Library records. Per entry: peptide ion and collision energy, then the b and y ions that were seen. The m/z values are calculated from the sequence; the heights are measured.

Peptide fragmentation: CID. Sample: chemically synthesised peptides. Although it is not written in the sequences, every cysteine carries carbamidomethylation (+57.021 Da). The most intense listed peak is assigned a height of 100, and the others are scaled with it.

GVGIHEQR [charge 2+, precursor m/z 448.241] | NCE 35
157.097 | 7% b2; 175.119 | 4% y1; 214.119 | 13% b3; 285.143 | 33% y4++; 297.156 | 1% b6++;
303.178 | 45% y2; 327.203 | 6% b4; 341.685 | 13% y5++; 361.185 | 4% b7++; 370.196 | 93% y6++;
419.730 | 12% y7++; 432.220 | 40% y3; 464.262 | 13% b5; 569.279 | 100% y4; 593.304 | 40% b6;
682.363 | 4% y5; 721.363 | 4% b7; 739.385 | 31% y6

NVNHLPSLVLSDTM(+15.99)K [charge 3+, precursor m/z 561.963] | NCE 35
355.673 | 14% y6++; 395.196 | 3% y3; 405.207 | 11% y7++; 438.240 | 19% b8++; 461.749 | 2% y8++;
465.220 | 2% b4; 487.775 | 100% b9++; 510.223 | 18% y4; 544.317 | 50% b10++; 553.792 | 2% y10++;
578.305 | 4% b5; 587.833 | 21% b11++; 597.255 | 70% y5; 645.346 | 4% b12++; 695.870 | 3% b13++;
710.339 | 59% y6; 735.885 | 4% y13++; 762.389 | 3% b7; 769.388 | 6% b14++; 809.407 | 8% y7;
875.473 | 24% b8; 974.542 | 18% b9

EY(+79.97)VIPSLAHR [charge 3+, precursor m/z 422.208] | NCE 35
156.593 | 4% y2++; 175.119 | 10% y1; 192.111 | 5% y3++; 248.653 | 9% y4++; 292.169 | 3% y5++;
312.178 | 14% y2; 340.696 | 100% y6++; 373.080 | 7% b2; 383.215 | 48% y3; 397.238 | 8% y7++;
446.772 | 3% y8++; 472.148 | 3% b3; 496.299 | 11% y4; 545.752 | 4% b9++; 568.287 | 21% y9++;
583.331 | 12% y5; 585.232 | 10% b4; 680.384 | 2% y6; 769.317 | 4% b6; 882.401 | 1% b7

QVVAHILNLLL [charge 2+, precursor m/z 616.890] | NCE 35
228.134 | 2% b2; 245.186 | 13% y2; 358.270 | 4% y3; 438.259 | 9% b8++; 472.313 | 8% y4;
494.801 | 100% b9++; 503.326 | 1% y9++; 535.299 | 1% b5; 551.343 | 75% b10++; 552.861 | 1% y10++;
585.397 | 5% y5; 648.383 | 3% b6; 761.467 | 10% b7; 875.510 | 11% b8; 906.577 | 3% y8;
988.594 | 36% b9; 1005.646 | 7% y9; 1101.678 | 2% b10

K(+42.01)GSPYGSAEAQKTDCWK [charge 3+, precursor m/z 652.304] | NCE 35
228.134 | 12% b2; 315.166 | 13% b3; 316.656 | 1% b6++; 493.223 | 5% y3; 518.748 | 5% y8++;
575.282 | 1% b5; 608.250 | 3% y4; 618.788 | 2% y10++; 623.807 | 2% b12++; 632.304 | 2% b6;
690.814 | 14% y12++; 709.297 | 4% y5; 731.844 | 3% b14++; 772.346 | 16% y13++; 790.373 | 4% b8;
811.859 | 4% b15++; 820.872 | 100% y14++; 837.392 | 6% y6; 864.388 | 38% y15++; 892.899 | 20% y16++;
904.899 | 2% b16++; 919.416 | 1% b9; 965.451 | 1% y7; 1036.488 | 2% y8

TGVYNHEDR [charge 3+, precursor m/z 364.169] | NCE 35
159.076 | 12% b2; 175.119 | 5% y1; 258.145 | 5% b3; 278.627 | 3% y4++; 335.649 | 5% y5++;
336.659 | 3% b6++; 417.180 | 65% y6++; 419.188 | 3% y3; 458.693 | 8% b8++; 466.715 | 100% y7++;
495.225 | 86% y8++; 556.247 | 2% y4